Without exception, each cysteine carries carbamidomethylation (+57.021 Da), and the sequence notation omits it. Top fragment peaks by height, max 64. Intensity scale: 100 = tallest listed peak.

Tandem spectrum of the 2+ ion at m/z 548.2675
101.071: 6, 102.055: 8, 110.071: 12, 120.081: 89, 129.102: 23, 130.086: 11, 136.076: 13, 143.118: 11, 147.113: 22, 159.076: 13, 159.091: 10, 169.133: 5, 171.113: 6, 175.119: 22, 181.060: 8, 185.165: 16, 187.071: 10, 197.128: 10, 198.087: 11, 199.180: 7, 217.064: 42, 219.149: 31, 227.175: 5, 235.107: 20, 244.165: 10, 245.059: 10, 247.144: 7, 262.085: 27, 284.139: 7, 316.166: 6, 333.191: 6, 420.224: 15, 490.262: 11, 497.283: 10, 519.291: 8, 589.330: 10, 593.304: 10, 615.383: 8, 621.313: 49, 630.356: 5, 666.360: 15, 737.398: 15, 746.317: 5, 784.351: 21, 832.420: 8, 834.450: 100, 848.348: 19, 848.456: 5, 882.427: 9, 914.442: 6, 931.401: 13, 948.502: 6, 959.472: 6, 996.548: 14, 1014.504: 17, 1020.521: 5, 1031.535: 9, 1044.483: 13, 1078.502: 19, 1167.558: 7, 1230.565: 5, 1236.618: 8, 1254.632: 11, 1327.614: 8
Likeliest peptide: M[Oxidation]NPAFVSWK (99%)
PTMs: oxidation on M1
Elemental formula: C51H74N12O13S
Calculated monoisotopic mass: 1094.5219 Da
Error: -1.3 ppm
Matched intensity: 39%
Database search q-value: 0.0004
Source protein: Actin-related protein 9 (LOC107763726, A0A1S3XD01)
Residues the ladder does not order: M1-N2
Annotated peaks:
147.113	y_1
333.191	y_2
420.224	y_3
519.291	y_4
666.360	y_5
737.398	y_6
834.450	y_7
262.085	b_2
129.102	y_1-H2O
130.086	y_1-NH3
316.166	y_2-NH3
198.087	b_2-CH4SO
245.059	b_2-NH3
746.317	b_7-NH3
120.081	imm F
159.091	imm W

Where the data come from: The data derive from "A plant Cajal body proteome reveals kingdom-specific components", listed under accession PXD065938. Sampled organism(s): Nicotiana benthamiana. The protease used was trypsin. Fragment m/z values are singly charged equivalents where a charge could be assigned, and as recorded otherwise.